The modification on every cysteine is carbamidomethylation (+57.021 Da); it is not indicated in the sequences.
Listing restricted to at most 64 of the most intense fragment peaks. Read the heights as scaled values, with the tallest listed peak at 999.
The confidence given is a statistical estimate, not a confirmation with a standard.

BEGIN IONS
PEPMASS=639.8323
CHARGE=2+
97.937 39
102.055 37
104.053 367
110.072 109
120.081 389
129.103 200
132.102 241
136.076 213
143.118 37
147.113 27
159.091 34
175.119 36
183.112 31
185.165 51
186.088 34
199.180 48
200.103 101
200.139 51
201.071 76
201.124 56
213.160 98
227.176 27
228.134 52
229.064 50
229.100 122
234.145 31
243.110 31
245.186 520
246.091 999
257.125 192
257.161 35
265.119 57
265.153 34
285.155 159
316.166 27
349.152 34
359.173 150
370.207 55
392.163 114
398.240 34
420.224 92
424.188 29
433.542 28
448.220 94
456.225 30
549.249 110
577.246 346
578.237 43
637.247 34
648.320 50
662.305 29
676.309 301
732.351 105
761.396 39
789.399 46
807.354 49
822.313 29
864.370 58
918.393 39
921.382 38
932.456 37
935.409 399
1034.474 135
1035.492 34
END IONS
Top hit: MNIPMYGGAVLL
Confidence: firm
Formula: C58H95N13O15S2
Error: -0.9 ppm
Intensity explained: 60%
Bond coverage: 8 of 11
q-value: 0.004
Protein's organism: Nematostella vectensis
Ions assigned:
m/z 132.102: y1
m/z 245.186: y2
m/z 246.091: b2
m/z 359.173: b3
m/z 456.225: b4
m/z 807.354: b7
m/z 864.370: b8
m/z 935.409: b9
m/z 1034.474: b10
m/z 227.176: y2-H2O
m/z 229.064: b2-NH3
m/z 918.393: b9-NH3
m/z 185.165: VL-CO internal
m/z 186.088: GGA internal
m/z 200.139: NI-CO internal
m/z 213.160: VL internal
m/z 228.134: NI internal
m/z 229.100: PM internal
m/z 285.155: GGAV internal
m/z 349.152: YGGA internal
m/z 392.163: PMY internal
m/z 577.246: PMYGGA internal
m/z 104.053: imm. M
m/z 136.076: imm. Y

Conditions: The specimen is from Nematostella vectensis. Proteolysis was carried out with trypsin. MS/MS acquired on Q Exactive. Multiply charged fragments may be listed at their singly charged m/z, since the data were charge-deconvoluted.